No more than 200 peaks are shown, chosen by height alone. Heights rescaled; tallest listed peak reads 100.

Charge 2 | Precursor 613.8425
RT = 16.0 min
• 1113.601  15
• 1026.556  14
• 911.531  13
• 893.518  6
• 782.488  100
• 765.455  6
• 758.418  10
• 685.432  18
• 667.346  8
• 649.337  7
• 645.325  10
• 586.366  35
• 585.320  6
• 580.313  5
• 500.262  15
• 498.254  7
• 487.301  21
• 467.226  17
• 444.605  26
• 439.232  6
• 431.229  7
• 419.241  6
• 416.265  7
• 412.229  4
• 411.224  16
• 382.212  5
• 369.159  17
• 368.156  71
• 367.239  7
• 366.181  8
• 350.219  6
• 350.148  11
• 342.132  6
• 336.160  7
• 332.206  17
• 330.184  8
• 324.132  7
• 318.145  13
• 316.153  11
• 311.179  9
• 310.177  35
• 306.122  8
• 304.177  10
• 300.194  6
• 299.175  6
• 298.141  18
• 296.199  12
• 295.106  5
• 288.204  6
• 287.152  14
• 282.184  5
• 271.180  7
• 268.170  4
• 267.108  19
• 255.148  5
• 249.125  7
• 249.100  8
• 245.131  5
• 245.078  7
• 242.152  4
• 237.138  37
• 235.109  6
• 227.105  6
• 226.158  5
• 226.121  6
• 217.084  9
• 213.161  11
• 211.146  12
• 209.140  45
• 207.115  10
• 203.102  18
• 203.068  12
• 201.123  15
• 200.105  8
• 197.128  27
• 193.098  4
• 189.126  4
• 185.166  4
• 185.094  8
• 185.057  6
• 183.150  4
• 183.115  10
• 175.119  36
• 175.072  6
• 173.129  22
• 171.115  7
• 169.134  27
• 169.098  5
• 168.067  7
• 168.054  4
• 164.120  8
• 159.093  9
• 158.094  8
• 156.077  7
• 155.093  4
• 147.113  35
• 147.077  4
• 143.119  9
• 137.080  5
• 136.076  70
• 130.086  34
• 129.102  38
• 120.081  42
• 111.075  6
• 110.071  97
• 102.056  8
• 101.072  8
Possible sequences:
* LSDEPVVAQLR: almost certain
Mods: none | Calculated monoisotopic mass: 1225.6667 Da | Precursor error: +3.1 ppm | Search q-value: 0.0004 | Protein: Fatty-acid amide hydrolase 1 (CLF_110064, G7YK67) | Location: 681-691 | Species: Clonorchis sinensis | Measured neutral mass: 1225.670 Da | Order taken from the database: none
Assigned peaks: 782.488: y7; 175.119: y1; 586.366: y5; 173.129: a2; 487.301: y4; 298.141: b3-H2O; 685.432: y6; 1113.601: y10; 201.123: b2; 1026.556: y9; 911.531: y8; 296.199: internal PVV; 316.153: b3; 183.115: b2-H2O; 158.094: y1-NH3; 102.056: imm E; 101.072: imm Q; 271.180: y2-NH3; 416.265: y3; 288.204: y2; 342.132: internal DEP; 893.518: y8-H2O; 765.455: y7-NH3

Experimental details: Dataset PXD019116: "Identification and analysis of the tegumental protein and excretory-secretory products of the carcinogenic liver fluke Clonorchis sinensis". The study's record names Rattus norvegicus and Clonorchis sinensis. Recorded for this sample: time: adult stage. Digestion: trypsin. The peptides were measured on LTQ Orbitrap Elite.